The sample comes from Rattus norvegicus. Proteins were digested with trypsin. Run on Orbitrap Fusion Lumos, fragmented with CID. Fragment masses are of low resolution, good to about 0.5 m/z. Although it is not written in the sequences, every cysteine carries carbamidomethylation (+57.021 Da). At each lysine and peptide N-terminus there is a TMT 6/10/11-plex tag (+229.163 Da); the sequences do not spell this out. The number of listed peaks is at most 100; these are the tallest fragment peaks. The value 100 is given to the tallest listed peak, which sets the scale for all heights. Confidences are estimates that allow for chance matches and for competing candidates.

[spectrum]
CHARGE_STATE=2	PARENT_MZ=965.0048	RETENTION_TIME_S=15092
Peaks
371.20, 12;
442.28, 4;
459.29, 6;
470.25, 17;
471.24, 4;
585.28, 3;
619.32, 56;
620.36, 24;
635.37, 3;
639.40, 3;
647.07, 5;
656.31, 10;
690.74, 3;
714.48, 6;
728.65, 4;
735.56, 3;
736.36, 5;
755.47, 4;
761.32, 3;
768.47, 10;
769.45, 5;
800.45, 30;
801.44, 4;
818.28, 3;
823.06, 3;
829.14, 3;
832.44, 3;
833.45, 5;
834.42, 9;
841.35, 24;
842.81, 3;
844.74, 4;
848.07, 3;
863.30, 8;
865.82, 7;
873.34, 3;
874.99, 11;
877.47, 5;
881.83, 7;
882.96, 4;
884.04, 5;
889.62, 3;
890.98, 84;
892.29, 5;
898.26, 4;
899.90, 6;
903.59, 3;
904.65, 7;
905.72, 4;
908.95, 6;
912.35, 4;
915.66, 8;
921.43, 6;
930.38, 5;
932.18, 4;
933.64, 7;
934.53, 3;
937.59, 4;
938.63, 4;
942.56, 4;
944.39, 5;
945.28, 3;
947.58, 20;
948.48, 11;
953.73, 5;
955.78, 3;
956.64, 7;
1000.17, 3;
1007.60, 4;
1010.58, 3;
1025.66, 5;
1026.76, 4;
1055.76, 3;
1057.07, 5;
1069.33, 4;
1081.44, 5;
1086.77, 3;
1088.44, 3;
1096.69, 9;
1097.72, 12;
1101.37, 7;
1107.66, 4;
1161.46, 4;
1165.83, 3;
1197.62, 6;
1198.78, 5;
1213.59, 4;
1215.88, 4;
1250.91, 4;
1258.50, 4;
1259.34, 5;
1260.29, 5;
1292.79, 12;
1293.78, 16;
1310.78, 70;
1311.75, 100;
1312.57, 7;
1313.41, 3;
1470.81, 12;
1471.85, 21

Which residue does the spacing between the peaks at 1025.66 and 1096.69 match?
Delta = 71.03; match: alanine (A) (residue mass 71.04).

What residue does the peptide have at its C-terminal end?
M = methionine.

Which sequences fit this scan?
YLYDQLATICPIVM
Chance of being right: 99%

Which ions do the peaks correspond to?
  459.29 y4
  619.32 y5
  620.36 y5 iso1
  714.48 y6-H2O
  833.45 y7
  904.65 y8
  905.72 y8 iso1
  1007.60 b6-H2O
  1025.66 b6
  1026.76 b6 iso1
  1096.69 b7
  1197.62 b8
  1198.78 b8 iso1
  1292.79 b9-H2O
  1293.78 b9-NH3
  1310.78 b9
  1470.81 b10

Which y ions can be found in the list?
y4, y5, y7 and y8.

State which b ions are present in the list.
b6, b7, b8, b9 and b10.

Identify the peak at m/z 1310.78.
Peak m/z 1310.78 -> b9: the first 9 residues (YLYDQLATI), charge 1+.